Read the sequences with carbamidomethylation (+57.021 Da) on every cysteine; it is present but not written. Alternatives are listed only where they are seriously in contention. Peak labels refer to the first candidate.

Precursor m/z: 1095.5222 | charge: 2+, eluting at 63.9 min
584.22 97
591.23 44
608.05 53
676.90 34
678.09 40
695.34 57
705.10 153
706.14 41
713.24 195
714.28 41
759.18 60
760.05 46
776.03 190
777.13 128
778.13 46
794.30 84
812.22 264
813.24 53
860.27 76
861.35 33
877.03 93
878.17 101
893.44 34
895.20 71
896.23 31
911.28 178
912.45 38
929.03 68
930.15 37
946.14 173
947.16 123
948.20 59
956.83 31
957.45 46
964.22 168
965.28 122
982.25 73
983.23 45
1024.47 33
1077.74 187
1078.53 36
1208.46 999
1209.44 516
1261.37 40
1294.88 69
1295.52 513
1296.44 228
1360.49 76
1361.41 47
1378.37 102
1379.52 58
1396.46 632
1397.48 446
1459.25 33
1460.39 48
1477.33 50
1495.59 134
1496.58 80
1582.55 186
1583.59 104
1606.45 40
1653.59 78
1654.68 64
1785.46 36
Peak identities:
584.22 y5
713.24 y6 +E
812.22 y7 +V
911.28 y8 +V
1024.47 y9 +L
1208.46 y11 +PS
1295.52 y12 +S
1396.46 y13 +T
1495.59 y14 +V
1582.55 y15 +S
1653.59 y16 +A
956.83 y18^2+ +QM
608.05 b5
794.30 b7 +SV
895.20 b8 +T
982.25 b9 +S
1378.37 b13
1606.45 b15 +VE
591.23 b5-NH3
678.09 b6-NH3
776.03 b7-H2O
877.03 b8-H2O
878.17 b8-NH3
964.22 b9-H2O
1261.37 b12-H2O
1360.49 b13-H2O
714.28 y6 13C
813.24 y7 13C
896.23 b8 13C
912.45 y8 13C
983.23 b9 13C
1209.44 y11 13C
1296.44 y12 13C
1397.48 y13 13C
1496.58 y14 13C
1583.59 y15 13C
1654.68 y16 13C
Candidate peptides: {"NYQMASVTSPSLVVECGGER(+6)": 0.99}
Mods: a heavy SILAC label on R20; Mass error: +5.0 ppm; Matched intensity: 76%; Bonds covered: 12 of 19; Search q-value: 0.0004; Protein: Myoferlin (Myof, Q69ZN7); Protein positions: 1305-1324; Species: Mus musculus

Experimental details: Sample source (organism): Mus musculus. Sample conditions: strain: TtT/GF; material: cultured cells; silac mix: vehicle (light) and SB431542 TGFβ receptor I inhibitor (heavy); fraction: fraction 4. The protease here was trypsin. The instrument used was LTQ Orbitrap. Fragment tolerance: 0.5 m/z.